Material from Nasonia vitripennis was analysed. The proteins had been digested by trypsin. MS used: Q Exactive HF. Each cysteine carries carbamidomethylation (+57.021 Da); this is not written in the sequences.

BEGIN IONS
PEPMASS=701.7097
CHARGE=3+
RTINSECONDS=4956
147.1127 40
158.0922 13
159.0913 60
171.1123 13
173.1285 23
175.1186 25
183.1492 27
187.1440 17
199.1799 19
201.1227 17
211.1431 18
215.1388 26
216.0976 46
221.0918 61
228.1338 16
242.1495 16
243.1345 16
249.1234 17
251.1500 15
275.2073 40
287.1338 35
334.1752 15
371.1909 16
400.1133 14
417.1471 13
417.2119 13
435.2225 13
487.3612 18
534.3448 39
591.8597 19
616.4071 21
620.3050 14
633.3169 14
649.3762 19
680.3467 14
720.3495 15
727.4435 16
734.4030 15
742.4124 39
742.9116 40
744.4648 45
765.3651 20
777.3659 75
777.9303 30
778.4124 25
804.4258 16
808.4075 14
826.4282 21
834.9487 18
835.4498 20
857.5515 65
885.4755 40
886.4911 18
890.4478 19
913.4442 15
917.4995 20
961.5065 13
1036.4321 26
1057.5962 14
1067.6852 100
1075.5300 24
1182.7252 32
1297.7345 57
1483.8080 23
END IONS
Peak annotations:
y1 +K 147.1127
y2 +K 275.2073
y4 +LV 487.3612
y5 +E 616.4071
y6 +Q 744.4648
y7 +I 857.5515
y9 +PI 1067.6852
y9++ 534.3448
y10 +D 1182.7252
y10++ 591.8597
y11 +D 1297.7345
y11++ 649.3762
y12 +W 1483.8080
y12++ 742.4124
y13++ +A 777.9303
y14++ +N 834.9487
y15++ +T 885.4755
b2 +YG 221.0918
b3 +I 334.1752
b4 +T 435.2225
b6 +NA 620.3050
b9 +WDD 1036.4321
y6-NH3 727.4435
y14-NH3++ 826.4282
b4-H2O 417.2119
int GI 171.1123
int PI-CO 183.1492
int IT-CO 187.1440
int PI 211.1431
int IT 215.1388
int TN 216.0976
int IQ 242.1495
int EL 243.1345
int TNA 287.1338
int IQE 371.1909
W immonium 159.0913
y12++ isotope 742.9116
y14++ isotope 835.4498
Match: YGITNAWDDPIIQELVKK, probability 0.99
Theoretical neutral mass: 2102.1048 Da; Precursor error: +1.2 ppm; Bonds covered: 14 of 17; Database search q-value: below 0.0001; Protein: NADP-dependent oxidoreductase domain-containing protein (A0A7M7GH43); Protein positions: 219-236; Species: Nasonia vitripennis; Residues the ladder does not order: Y1-G2, P10-I11, L15-V16